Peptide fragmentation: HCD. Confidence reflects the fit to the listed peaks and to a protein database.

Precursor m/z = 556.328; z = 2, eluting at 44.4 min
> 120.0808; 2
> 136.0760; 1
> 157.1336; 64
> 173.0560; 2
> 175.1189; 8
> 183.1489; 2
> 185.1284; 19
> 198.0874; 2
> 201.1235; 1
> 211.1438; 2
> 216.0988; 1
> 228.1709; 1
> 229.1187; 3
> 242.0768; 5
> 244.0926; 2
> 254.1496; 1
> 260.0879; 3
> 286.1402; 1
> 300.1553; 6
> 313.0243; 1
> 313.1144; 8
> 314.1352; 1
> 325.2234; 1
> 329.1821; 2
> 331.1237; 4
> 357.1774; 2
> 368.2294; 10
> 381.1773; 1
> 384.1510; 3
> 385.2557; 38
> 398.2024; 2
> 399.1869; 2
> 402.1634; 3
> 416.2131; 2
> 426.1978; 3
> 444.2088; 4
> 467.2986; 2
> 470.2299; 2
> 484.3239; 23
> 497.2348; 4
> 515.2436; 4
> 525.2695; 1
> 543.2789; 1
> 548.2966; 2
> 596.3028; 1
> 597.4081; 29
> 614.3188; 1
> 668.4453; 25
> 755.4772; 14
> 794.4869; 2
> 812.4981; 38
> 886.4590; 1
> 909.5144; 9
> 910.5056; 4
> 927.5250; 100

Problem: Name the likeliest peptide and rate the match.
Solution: AIDGSALVPLR
Est. probability: 99%

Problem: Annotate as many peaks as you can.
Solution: y1 175.1189 | y3 385.2557 | y4 484.3239 | y5 597.4081 | y6 668.4453 | y7 755.4772 | y8 812.4981 | y9 927.5250 | b2 185.1284 | b3 300.1553 | b4 357.1774 | b5 444.2088 | b6 515.2436 | y3-17 368.2294 | y4-17 467.2986 | y8-18 794.4869 | y9-18 909.5144 | y9-17 910.5056 | b5-18 426.1978 | b6-18 497.2348 | a2 157.1336 | a4 329.1821 | a5 416.2131 | internal-DG 173.0560 | internal-PL-28 183.1489 | internal-GSA-18 198.0874 | internal-ID-28 201.1235 | internal-PL 211.1438 | internal-GSA 216.0988 | internal-ID 229.1187 | internal-DGS-18 242.0768 | internal-DGS 260.0879 | internal-IDG 286.1402 | internal-DGSA 331.1237

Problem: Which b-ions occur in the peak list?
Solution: b2, b3, b4, b5 and b6.